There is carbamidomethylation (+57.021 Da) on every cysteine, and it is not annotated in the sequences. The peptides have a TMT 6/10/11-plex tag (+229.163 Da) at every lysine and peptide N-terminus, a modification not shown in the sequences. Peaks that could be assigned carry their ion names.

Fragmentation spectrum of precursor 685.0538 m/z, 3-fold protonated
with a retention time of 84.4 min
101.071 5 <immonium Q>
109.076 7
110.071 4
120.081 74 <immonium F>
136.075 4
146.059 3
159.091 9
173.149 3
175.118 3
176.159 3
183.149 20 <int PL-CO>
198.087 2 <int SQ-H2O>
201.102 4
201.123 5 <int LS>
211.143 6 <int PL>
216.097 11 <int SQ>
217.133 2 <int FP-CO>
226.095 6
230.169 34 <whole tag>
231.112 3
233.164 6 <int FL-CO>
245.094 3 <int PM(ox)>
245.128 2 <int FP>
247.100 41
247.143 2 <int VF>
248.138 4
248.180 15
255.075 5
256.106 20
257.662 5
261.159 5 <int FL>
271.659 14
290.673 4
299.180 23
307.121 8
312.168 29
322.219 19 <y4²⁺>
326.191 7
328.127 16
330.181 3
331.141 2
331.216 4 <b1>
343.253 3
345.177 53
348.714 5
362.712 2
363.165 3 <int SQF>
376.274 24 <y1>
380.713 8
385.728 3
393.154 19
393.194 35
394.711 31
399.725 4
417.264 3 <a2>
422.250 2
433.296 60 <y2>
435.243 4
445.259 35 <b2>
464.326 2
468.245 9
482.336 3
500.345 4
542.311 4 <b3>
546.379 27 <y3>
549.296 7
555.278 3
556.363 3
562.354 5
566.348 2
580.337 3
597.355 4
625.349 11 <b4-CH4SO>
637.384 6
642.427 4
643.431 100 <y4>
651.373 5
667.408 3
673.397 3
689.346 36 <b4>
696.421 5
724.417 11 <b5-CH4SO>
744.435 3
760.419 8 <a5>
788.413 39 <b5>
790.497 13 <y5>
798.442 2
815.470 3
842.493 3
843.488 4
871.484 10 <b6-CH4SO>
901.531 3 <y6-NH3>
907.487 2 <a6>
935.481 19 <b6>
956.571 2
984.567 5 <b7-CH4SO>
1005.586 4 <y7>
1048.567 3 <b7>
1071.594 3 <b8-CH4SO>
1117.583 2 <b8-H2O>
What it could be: {"TNPM(ox)VFLSQFPLGK": "confident, 99%"}
Molecular formula: C90[13C]8H155N19[15N]2O24S
Calculated mass: 2052.1484 Da
Share of listed intensity explained: 56%
Protein: HAUS augmin-like complex subunit 3 (Haus3, Q8QZX2)
Organism: Mus musculus
Observed mass: 2052.140 Da

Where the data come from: The sample was sourced from Mus musculus. Recorded for this sample: material: CD4+ T cell blasts; extract: streptavidin affinity purification; mixed: p110δ-AviTag vs control pull-down, unstimulated vs TCR-stimulated. Digested with trypsin. Note that the data were acquired on Q Exactive Plus with HCD fragmentation.